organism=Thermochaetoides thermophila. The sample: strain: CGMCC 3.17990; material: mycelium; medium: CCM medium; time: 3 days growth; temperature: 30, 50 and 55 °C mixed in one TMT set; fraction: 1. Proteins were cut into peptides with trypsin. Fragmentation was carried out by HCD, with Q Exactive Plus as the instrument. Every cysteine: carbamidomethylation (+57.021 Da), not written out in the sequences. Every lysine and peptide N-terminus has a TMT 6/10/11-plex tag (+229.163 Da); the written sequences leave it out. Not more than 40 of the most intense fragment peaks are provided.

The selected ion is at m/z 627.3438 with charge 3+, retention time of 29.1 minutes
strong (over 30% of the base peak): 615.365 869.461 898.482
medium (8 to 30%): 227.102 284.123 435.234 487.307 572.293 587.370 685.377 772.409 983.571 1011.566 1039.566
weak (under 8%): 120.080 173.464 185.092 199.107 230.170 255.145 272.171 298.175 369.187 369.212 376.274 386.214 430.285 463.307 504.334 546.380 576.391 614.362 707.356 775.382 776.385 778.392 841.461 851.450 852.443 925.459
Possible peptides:
#1 SLGQPEGLPSLWNPR	near certain
Modified residues: only the fixed ones
Elemental formula: C82[13C]4H135N22[15N]O24
Calculated monoisotopic mass: 1879.0155 Da
Bonds covered: 11 of 14
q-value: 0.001
From protein: Serine-type endopeptidase-like protein (CTHT_0039850, G0S8P3)
Position in protein: 824-838
Taxon: Chaetomium thermophilum
Peptide ends: one end was not made by the enzyme
Fragment ions: internal PS 185.092, internal PE-28 199.107, internal PE 227.102, tag ion 230.170, y2-17 255.145, y2 272.171, internal PEG 284.123, internal LPS 298.175, y3-17 369.187, y3 386.214, b2 430.285, y7(2+) 435.234, b3 487.307, y4 572.293, a4 587.370, b4 615.365, y5 685.377, y6 772.409, b6 841.461, y7-18 851.450, y7-17 852.443, y7 869.461, b7 898.482, a8 983.571, b8 1011.566, y9 1039.566